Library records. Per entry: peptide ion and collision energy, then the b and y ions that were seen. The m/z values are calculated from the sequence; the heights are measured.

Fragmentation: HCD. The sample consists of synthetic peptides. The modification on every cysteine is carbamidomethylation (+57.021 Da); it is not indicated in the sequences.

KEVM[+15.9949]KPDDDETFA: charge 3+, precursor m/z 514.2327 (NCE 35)
1203.5198;0.04(b10) 1074.4772;0.05(b9) 959.4503;0.10(b8)
844.4233;0.11(b7) 729.3964;0.01(b6) 726.3216;0.04(b12^2)
652.7874;0.46(b11^2) 632.3436;0.27(b5) 602.2635;0.45(b10^2)
537.7422;0.93(b9^2) 504.2487;0.30(b4) 480.2288;0.30(b8^2)
422.7153;0.12(b7^2) 357.2133;0.39(b3) 338.1711;0.02(y3)
316.6754;0.01(b5^2) 258.1448;0.17(b2) 237.1234;1.00(y2)

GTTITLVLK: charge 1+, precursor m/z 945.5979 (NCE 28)
799.4924;0.26(b8) 787.5287;0.11(y7) 686.4083;1.00(b7)
587.3399;1.00(b6) 573.3970;0.71(y5) 474.2558;0.62(b5)
472.3493;0.59(y4) 373.2082;0.25(b4) 359.2653;0.75(y3)
260.1969;0.28(y2) 260.1241;0.10(b3) 147.1128;0.11(y1)

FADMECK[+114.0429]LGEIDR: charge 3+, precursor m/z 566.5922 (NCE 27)
1233.5892;0.06(y9) 1104.5466;0.08(y8) 996.3914;0.07(b7)
944.5160;0.10(y7) 775.8505;0.27(y12^2) 754.2535;0.04(b6)
740.3320;0.60(y11^2) 702.3781;0.37(y6) 682.8185;0.16(y10^2)
617.2982;0.11(y9^2) 594.2228;0.08(b5) 589.2940;1.00(y5)
552.7770;0.17(y8^2) 532.2725;0.15(y4) 498.6993;0.03(b7^2)
472.7616;0.06(y7^2) 403.2299;0.16(y3) 334.1397;0.19(b3)
290.1459;0.09(y2) 219.1128;0.29(b2) 175.1190;0.12(y1)

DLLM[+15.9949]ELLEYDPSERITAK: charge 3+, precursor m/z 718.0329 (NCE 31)
1179.6005;0.15(y10) 1016.5371;0.16(y9) 962.4902;0.16(y16^2)
905.9482;0.70(y15^2) 901.5101;1.00(y8) 832.4305;0.77(y14^2)
767.9092;0.28(y13^2) 717.4254;0.14(y6) 711.3672;0.55(y12^2)
654.8251;0.24(y11^2) 618.2803;0.09(b5) 590.3038;0.12(y10^2)
451.2587;0.98(y8^2) 342.2024;0.30(b3) 229.1183;0.83(b2)
147.1128;0.15(y1)

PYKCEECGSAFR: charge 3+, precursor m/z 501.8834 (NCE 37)
1115.4244;0.63(y9) 955.3938;0.24(y8) 826.3512;0.28(y7)
807.3342;0.04(b6) 703.7950;0.05(y11^2) 697.3086;0.67(y6)
678.2916;0.04(b5) 622.2634;0.15(y10^2) 549.2490;0.05(b4)
537.2780;1.00(y5) 480.2565;0.34(y4) 404.1707;0.04(b6^2)
393.2245;0.30(y3) 389.2183;0.06(b3) 339.6494;0.02(b5^2)
322.1874;0.19(y2) 261.1234;0.15(b2) 195.1128;0.03(b3^2)
175.1190;0.35(y1)

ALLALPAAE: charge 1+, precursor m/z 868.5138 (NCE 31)
721.4607;0.01(b8) 650.4236;0.01(b7) 579.3865;0.01(b6)
500.2715;0.09(y5) 482.3337;0.10(b5) 387.1874;1.00(y4)
369.2496;0.75(b4) 298.2125;0.49(b3) 290.1347;0.04(y3)
219.0975;0.09(y2) 185.1284;0.11(b2) 148.0604;0.01(y1)

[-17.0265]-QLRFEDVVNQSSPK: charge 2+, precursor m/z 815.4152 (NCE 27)
1386.6648;0.60(b12) 1299.6328;0.15(b11) 1212.6007;0.15(b10)
1084.5422;0.15(b9) 973.4949;0.10(y9) 970.4993;0.34(b8)
871.4308;0.17(b7) 858.4680;0.27(y8) 772.3624;0.44(b6)
759.3995;0.08(y7) 660.3311;0.19(y6) 657.3355;0.10(b5)
650.3200;0.06(b11^2) 606.8040;0.05(b10^2) 418.2296;0.12(y4)
381.2245;0.04(b3) 331.1976;0.22(y3) 244.1656;1.00(y2)
147.1128;0.08(y1)

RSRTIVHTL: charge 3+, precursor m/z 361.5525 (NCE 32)
713.4417;0.25(b6) 614.3733;0.08(b5) 501.2892;0.02(b4)
476.2778;0.03(b8^2) 425.7539;0.71(b7^2) 400.2415;0.01(b3)
370.2085;0.02(y3) 357.2245;1.00(b6^2) 307.6903;0.36(b5^2)
251.1482;0.20(b4^2) 244.1404;0.03(b2) 233.1496;0.20(y2)
200.6244;0.07(b3^2) 132.1019;0.21(y1)

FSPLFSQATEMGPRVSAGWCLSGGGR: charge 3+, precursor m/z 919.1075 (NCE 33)
1262.5911;0.12(b24^2) 1261.1074;0.20(y24^2) 1212.5809;0.30(y23^2)
1206.5684;0.04(y12) 1205.5696;0.03(b22^2) 1156.0389;1.00(y22^2)
1107.5000;0.11(y11) 1082.5048;1.00(y21^2) 1038.9888;0.27(y20^2)
1020.4680;0.05(y10) 974.9595;0.41(y19^2) 949.4308;0.05(y9)
939.4409;0.27(y18^2) 892.4094;0.03(y8) 888.9171;0.11(y17^2)
824.9113;0.23(b15^2) 824.3958;0.32(y16^2) 758.8755;0.15(y15^2)
730.3648;0.07(y14^2) 706.3301;0.05(y7) 592.3130;0.03(b5)
546.2994;0.05(y6) 445.2445;0.11(b4) 433.2154;0.07(y5)
346.1833;0.04(y4) 332.1605;0.03(b3) 235.1077;0.09(b2)
175.1190;0.08(y1)

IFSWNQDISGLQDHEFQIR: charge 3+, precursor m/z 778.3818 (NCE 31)
1329.6545;0.29(y11) 1242.6226;0.18(y10) 1185.6011;0.05(y9)
1072.5171;0.26(y8) 1036.9929;0.53(y17^2) 993.4769;0.26(y16^2)
944.4584;0.31(y7) 900.4372;0.70(y15^2) 843.4157;0.15(y14^2)
829.4315;0.31(y6) 779.3864;1.00(y13^2) 721.8730;0.42(y12^2)
692.3726;0.23(y5) 665.3309;0.58(y11^2) 621.8149;0.20(y10^2)
563.3300;0.20(y4) 416.2616;0.06(y3) 348.1918;0.25(b3)
288.2030;0.07(y2) 261.1598;0.58(b2) 175.1190;0.25(y1)

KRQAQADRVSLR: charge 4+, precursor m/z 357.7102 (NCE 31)
572.3151;0.11(y10^2) 508.2858;0.16(y9^2) 484.2990;0.12(b4)
477.7650;0.08(b8^2) 474.3035;0.14(y4) 472.7672;0.41(y8^2)
433.9128;0.67(y11^3) 408.7379;1.00(y7^2) 375.2350;0.23(y3)
373.2194;0.33(y6^2) 342.2010;0.05(b6^2) 315.7059;0.33(y5^2)
288.2030;0.08(y2) 285.2033;0.06(b2) 242.6532;0.14(b4^2)
175.1190;0.95(y1) 143.1053;0.02(b2^2)

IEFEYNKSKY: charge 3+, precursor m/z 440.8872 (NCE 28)
931.4520;0.16(y7) 802.4094;0.31(y6) 682.3083;0.02(b5)
639.3461;0.15(y5) 604.2852;0.61(y9^2) 539.7639;1.00(y8^2)
525.3031;0.10(y4) 519.2449;0.02(b4) 466.2296;0.13(y7^2)
401.7083;0.12(y6^2) 397.2082;0.11(y3) 390.2024;0.01(b3)
320.1767;0.01(y5^2) 310.1761;0.08(y2) 243.1339;0.34(b2)
182.0812;0.19(y1)